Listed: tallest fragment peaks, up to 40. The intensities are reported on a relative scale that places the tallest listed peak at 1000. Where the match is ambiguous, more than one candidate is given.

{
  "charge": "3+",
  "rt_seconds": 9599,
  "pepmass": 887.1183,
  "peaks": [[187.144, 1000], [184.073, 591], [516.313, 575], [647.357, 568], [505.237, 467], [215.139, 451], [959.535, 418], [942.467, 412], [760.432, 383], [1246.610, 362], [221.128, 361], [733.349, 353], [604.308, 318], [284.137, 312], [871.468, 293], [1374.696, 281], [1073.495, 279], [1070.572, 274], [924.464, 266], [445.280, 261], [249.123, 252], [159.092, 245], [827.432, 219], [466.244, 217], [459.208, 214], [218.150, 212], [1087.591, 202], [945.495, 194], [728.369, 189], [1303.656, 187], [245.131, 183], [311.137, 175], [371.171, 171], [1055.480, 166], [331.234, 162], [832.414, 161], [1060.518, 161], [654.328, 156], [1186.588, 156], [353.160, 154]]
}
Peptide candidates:
1. TLEDPWSIMLVASEQAQLMANLAK: high, 99%
Molecular formula: C117H191N29O37S2
Calculated monoisotopic mass: 2658.3397 Da
Mass error: -2.5 ppm
Explained intensity: 63%
Cleavages seen: 15 of 23
Observed mass: 2658.333 Da
Order not fixed by the main ion series: T1-L2, E3-D4, P5-I8, S13-E14, A16-Q17, A23-K24
Ion assignments: a2 = 187.144, y5 = 516.313, y6 = 647.357, b2 = 215.139, y9 = 959.535, b8 = 942.467, y7 = 760.432, PW internal = 284.137, y8-NH3 = 871.468, y13 = 1374.696, b9 = 1073.495, y10-NH3 = 1070.572, y4 = 445.280, Imm-W = 159.092, b4 = 459.208, y2 = 218.150, y10 = 1087.591, y12 = 1303.656, IM internal = 245.131, PWS internal = 371.171, b9-H2O = 1055.480, y3 = 331.234, b10 = 1186.588, PWS-H2O internal = 353.160

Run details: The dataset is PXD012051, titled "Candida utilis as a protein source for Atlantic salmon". The sample was sourced from Salmo salar. Peptides were generated by digestion with trypsin. Recorded on Q Exactive.